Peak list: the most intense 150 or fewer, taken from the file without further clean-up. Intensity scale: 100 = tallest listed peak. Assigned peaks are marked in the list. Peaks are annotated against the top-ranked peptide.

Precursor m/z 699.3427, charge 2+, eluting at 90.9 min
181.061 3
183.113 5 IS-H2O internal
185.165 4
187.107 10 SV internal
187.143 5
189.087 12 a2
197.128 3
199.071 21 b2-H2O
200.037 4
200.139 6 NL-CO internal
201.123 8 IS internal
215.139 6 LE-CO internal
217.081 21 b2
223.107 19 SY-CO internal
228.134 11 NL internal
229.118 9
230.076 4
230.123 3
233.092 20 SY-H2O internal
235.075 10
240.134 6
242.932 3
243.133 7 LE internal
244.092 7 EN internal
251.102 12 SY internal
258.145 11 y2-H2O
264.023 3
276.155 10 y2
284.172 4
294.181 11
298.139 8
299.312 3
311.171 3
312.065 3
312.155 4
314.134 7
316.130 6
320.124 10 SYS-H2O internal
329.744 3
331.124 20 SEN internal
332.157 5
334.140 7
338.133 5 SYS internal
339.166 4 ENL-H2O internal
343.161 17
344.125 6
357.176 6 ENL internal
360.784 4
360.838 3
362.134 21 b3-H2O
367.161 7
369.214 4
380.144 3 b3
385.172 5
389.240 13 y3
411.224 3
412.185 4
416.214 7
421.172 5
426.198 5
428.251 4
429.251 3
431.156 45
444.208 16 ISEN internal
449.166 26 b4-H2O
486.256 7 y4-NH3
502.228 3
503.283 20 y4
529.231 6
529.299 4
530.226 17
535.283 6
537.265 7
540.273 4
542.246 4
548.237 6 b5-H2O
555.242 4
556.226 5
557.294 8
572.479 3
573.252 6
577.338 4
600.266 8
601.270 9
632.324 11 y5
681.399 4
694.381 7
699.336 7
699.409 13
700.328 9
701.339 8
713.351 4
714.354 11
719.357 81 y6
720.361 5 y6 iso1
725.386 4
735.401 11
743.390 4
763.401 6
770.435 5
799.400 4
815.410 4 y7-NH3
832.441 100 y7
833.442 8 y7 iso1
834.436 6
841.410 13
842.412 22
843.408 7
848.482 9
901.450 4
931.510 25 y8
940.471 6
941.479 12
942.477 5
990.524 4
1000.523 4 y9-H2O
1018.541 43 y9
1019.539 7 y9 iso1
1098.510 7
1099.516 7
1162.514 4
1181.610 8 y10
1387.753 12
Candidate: ESYSVISENLEK [99%]
Formula: C60H96N14O24
Monoisotopic mass: 1396.6722 Da
Matched intensity: 54%
Backbone bonds with an ion: 9 of 11
Taxon: Chlorobaculum tepidum
Residues whose order the peaks leave open: E1-S2, E11-K12
Looks chimeric with: SM[+15.9949]M[+15.9949]DTVYNEFK (2+), giving b2 235.075, y2 294.181, y4 537.265, y5 700.328, y6 799.400, y9 1162.514

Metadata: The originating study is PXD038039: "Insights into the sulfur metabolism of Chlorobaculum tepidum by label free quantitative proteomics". This sample is of Chlorobaculum tepidum TLS origin. Sample conditions: material: whole cell lysate; time: 40 hours post incubation. The protein sample was treated with trypsin for digestion. For these spectra the fragmentation method was HCD.